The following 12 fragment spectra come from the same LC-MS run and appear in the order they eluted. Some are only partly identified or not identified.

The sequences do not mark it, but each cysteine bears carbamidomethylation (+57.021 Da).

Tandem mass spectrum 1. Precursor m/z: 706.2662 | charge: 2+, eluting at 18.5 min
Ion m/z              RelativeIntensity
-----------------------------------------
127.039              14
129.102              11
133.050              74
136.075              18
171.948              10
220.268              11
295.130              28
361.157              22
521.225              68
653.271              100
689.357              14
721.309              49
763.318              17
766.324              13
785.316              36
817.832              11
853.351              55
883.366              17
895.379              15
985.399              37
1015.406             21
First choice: not identified

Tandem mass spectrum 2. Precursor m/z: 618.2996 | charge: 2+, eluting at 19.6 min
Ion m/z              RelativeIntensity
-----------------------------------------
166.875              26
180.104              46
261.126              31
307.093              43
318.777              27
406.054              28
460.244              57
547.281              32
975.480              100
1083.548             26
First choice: IM(ox)GSGGVASPTDK [probable, 85%]; or none of these [outside chance, 15%]
Error: -1.4 ppm
Matched intensity: 53%
Protein match: DNA, SC001 (AO090001000184, Q2UNY3)
Order taken from the database: I1-M2, G3-A8, P10-K13
Marked peaks:
b2	261.126
y4	460.244
y5	547.281
y11	975.480

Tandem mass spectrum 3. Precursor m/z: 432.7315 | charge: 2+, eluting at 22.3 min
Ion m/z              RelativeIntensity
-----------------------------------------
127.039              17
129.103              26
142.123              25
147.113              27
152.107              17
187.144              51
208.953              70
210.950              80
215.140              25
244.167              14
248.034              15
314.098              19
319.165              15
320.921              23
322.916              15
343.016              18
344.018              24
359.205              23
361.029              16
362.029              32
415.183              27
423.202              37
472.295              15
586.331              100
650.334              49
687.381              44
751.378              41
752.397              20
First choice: not identified

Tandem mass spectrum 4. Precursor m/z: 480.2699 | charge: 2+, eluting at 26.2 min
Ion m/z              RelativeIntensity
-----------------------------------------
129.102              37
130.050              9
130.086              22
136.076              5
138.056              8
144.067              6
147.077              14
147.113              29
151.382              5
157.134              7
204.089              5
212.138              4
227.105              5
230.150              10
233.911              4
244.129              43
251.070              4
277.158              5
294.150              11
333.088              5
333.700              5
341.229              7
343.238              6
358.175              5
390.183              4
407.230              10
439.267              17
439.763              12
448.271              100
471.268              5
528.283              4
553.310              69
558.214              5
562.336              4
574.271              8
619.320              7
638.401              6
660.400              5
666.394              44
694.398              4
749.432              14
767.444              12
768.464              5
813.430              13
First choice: ERPLGLM(ox)K [outside chance, 30%]; or none of these [favoured, 70%]
Marked peaks:
y1-H2O	129.102
y1-NH3	130.086
y1	147.113
y2-CH4SO	230.150
b5++	277.158
y2	294.150
b6++	333.700
y3	407.230
prec-CH4SO++	448.271
prec-H2O++	471.268
internal-PLGLM(ox)	528.283
b5	553.310
a6	638.401
b6	666.394
b7-CH4SO	749.432
b7	813.430

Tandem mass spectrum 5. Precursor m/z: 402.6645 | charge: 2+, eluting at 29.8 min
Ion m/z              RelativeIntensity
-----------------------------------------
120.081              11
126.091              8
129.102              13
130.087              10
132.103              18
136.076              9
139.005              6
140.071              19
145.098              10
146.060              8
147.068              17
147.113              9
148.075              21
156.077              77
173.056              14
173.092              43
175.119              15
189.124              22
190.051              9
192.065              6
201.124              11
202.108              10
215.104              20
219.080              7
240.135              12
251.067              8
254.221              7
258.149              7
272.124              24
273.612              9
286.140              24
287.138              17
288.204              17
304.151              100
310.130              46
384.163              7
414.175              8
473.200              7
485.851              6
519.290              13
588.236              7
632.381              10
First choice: no confident match

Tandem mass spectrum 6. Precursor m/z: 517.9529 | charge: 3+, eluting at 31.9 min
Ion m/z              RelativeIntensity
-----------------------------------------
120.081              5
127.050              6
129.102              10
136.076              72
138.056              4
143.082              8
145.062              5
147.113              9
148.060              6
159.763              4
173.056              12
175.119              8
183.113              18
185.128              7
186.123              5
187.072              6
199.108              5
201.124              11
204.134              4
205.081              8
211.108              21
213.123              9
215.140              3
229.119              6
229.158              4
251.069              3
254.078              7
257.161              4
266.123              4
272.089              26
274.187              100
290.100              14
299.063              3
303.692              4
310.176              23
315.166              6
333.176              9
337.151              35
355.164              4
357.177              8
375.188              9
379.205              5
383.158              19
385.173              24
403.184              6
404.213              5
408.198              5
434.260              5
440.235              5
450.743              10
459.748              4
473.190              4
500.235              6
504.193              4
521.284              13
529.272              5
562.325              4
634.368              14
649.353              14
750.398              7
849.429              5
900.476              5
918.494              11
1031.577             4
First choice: no confident match

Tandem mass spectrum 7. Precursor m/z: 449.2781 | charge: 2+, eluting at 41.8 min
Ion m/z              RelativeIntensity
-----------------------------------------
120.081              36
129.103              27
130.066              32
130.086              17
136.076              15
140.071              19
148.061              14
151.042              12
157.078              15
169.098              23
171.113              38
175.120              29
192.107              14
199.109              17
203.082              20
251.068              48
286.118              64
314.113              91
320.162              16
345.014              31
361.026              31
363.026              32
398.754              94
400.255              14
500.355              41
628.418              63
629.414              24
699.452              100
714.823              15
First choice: TPAQVLLR [probable, 90%]
Error: -3.0 ppm
Matched intensity: 39%
Protein match: Probable NAD(P)H-dependent D-xylose reductase xyl1 (xyl1, Q2UKD0)
Order taken from the database: V5-L7
Marked peaks:
a2	171.113
y1	175.120
b2	199.109
y7++	398.754
y4	500.355
y5	628.418
y6	699.452

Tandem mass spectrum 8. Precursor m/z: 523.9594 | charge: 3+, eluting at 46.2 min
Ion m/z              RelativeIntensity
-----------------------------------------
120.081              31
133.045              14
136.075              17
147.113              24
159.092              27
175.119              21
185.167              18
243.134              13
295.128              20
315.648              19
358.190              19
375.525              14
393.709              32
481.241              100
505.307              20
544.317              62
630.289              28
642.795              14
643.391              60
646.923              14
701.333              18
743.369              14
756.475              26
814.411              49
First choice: RKDDDIAIVNAALR [probable, 90%]
Error: -4.5 ppm
Matched intensity: 42%
Protein match: xanthine dehydrogenase (AO090003001099, Q2UJS1)
Order taken from the database: R1-D5, N10-L13
Marked peaks:
y1	175.119
b5++	315.648
y5	544.317
b5	630.289
y6	643.391
b6	743.369
y7	756.475
b7	814.411

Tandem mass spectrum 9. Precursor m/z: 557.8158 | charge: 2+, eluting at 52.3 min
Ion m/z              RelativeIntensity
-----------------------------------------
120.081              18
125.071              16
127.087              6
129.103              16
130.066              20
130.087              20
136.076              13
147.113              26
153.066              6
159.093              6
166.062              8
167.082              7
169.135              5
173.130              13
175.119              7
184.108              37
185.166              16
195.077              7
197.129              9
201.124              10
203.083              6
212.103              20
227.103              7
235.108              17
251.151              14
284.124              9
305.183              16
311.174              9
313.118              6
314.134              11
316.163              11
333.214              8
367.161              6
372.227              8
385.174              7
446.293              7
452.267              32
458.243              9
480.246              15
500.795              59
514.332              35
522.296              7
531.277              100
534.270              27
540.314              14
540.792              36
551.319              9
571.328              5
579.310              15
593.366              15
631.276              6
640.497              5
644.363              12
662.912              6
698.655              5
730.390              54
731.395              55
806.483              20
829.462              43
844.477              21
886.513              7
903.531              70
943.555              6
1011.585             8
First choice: NPPNVFISVK [secure, 98%]
Error: -1.1 ppm
Matched intensity: 34%
Protein match: Probable endo-xylogalacturonan hydrolase A (xghA, Q2UBD8)
Order taken from the database: N4-V5, S8-V9
Marked peaks:
immonium F	120.081
y1-H2O	129.103
y1-NH3	130.087
y1	147.113
a2	184.108
b2-NH3	195.077
b2	212.103
internal-PNV	311.174
y3	333.214
y4	446.293
y8++	452.267
internal-PNVF	458.243
y9++	500.795
internal-PNVFI	571.328
y5	593.366
y7	806.483
y8-NH3	886.513
y8	903.531

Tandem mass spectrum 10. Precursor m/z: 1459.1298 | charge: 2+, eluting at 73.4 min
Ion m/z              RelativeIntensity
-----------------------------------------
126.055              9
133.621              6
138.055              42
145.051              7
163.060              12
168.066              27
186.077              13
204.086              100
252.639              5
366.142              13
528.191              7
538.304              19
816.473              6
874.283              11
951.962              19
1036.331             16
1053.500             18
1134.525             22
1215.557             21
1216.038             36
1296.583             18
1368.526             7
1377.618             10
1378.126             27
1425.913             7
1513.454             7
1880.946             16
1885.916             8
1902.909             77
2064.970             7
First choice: unknown

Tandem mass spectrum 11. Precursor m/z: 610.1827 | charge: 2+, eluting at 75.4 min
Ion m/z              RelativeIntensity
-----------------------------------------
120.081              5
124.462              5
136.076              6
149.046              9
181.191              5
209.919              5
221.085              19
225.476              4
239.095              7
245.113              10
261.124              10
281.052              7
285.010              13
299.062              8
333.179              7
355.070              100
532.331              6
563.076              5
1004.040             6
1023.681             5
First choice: unknown

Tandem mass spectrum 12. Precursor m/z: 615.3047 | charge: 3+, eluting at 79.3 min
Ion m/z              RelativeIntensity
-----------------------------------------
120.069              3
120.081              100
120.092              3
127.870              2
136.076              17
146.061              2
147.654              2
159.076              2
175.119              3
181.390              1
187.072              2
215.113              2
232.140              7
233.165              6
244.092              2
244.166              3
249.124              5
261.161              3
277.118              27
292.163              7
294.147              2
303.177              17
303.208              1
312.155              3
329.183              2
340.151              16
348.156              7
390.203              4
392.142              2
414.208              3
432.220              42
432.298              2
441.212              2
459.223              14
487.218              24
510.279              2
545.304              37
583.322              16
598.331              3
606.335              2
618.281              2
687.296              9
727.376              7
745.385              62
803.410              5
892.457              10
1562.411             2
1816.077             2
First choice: DAGFNLYFLGYPAGNPK [favoured, 75%]; or none of these [outside chance, 25%]
Marked peaks:
immonium F	120.081
immonium Y	136.076
a2	159.076
b2	187.072
b3	244.092
y2	244.166
y6++	292.163
y6	583.322
b6	618.281
y13++	727.376
y8	803.410

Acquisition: The study's record names Lathyrus oleraceus and Aspergillus oryzae RIB40. The study asks how spore inoculum size affects solid-state fermentation of whole yellow pea by Aspergillus oryzae, grown for 7 days. Aqueous extracts of colonized peas from different inoculum sizes were compared by secretome proteomics, alongside enzyme assays, colonization, biomass loss and sporulation. Peptides were produced with trypsin as the protease. Instrument used: Orbitrap Exploris 480.